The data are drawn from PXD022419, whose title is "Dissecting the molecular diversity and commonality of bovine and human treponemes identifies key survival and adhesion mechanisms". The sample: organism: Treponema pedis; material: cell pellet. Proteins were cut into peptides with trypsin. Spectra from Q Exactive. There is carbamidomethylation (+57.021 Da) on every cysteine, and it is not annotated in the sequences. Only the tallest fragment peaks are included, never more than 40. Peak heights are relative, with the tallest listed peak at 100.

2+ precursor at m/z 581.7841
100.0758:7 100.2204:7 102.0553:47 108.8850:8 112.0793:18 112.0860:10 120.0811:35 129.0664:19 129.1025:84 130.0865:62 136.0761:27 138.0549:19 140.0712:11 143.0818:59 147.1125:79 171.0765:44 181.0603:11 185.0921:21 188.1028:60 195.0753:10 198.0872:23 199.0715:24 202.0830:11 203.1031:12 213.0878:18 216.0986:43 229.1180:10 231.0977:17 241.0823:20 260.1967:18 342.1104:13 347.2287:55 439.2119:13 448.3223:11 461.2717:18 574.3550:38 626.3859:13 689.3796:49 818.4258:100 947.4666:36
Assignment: NTEEDLNSLK
Assignment confidence: 99%
Formula: C47H79N13O21 | Precursor mass error: +2.0 ppm | Share of listed intensity explained: 68% | Cleavages seen: 8 of 9 | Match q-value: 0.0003 | Protein match: Bifunctional purine biosynthesis protein PurH (purH, S5ZNV0) | Order taken from the database: N1-T2
Fragment matches: 102.06 -> immonium E; 129.10 -> y1-H2O+; 130.09 -> y1-NH3+; 147.11 -> y1+; 188.10 -> a2+; 198.09 -> b2-H2O+; 199.07 -> b2-NH3+; 202.08 -> NS internal; 203.10 -> TE-CO internal; 213.09 -> TE-H2O internal; 216.10 -> b2+; 229.12 -> DL internal; 231.10 -> TE internal; 260.20 -> y2+; 347.23 -> y3+; 461.27 -> y4+; 574.36 -> y5+; 689.38 -> y6+; 818.43 -> y7+; 947.47 -> y8+